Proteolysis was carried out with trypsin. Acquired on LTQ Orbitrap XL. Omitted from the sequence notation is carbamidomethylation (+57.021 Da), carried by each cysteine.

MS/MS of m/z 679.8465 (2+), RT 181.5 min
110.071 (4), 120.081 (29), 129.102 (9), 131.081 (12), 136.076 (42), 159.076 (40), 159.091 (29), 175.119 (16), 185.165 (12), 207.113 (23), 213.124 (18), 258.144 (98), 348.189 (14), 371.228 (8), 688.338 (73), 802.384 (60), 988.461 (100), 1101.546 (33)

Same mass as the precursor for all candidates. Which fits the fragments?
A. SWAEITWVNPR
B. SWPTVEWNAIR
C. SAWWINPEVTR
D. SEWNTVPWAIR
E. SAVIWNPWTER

E
How many b and y ions match? 2 for A, 1 for B, 2 for C, 2 for D and 8 for E.

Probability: 99%
Explained peaks: y1 +R (175.12), y5 (688.34), y6 +N (802.38), y7 +W (988.46), y8 +I (1101.55), b2 +SA (159.08), b3 +V (258.14), b4 +I (371.23), a2 (131.08), immonium W (159.09)